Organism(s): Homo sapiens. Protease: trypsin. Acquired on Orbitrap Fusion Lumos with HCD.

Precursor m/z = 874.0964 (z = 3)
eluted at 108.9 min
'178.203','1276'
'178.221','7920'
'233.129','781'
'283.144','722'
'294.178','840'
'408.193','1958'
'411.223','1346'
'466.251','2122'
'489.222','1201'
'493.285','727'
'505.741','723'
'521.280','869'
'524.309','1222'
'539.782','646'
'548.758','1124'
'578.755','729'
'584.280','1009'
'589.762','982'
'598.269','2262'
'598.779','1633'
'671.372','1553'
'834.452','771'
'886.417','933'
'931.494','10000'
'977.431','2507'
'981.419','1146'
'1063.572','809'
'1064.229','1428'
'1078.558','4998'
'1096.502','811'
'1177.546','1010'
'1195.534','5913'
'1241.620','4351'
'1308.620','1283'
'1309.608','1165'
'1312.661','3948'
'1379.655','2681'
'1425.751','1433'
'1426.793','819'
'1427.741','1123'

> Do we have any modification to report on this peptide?
Yes, it has carbamidomethylation on C8.

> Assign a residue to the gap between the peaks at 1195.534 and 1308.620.
They sit 113.086 apart, and that matches leucine or isoleucine (L/I) (residue mass 113.084).

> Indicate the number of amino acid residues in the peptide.
It has 21 residues.

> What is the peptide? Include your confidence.
TLFHFGNC[Carbamidomethyl]FALAYFPYFITYK
Estimated confidence: almost certain
Could also be: nothing close

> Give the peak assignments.
931.494 [y7], 1195.534 [b10], 1078.558 [y8], 1241.620 [y9], 1312.661 [y10], 1379.655 [b12], 977.431 [b8], 598.269 [b10++], 466.251 [y7++], 408.193 [int. YFP], 671.372 [y5], 1425.751 [y11], 411.223 [y3], 1308.620 [b11], 524.309 [y4], 489.222 [b8++], 589.762 [b10-NH3++], 521.280 [int. PYFI], 539.782 [y8++]

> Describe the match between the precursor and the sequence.
Error in ppm: +0.5 (calculated m/z 874.0960).

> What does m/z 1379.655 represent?
What appears at m/z 1379.655 is b12, namely the first 12 residues (TLFHFGNCFALA), charge 1+.

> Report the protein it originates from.
BOS complex subunit TMEM147 (TMEM147, Q9BVK8), residues 2 to 22.

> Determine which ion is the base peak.
For m/z 931.494, the assignment is y7: the last 7 residues (PYFITYK), charge 1+.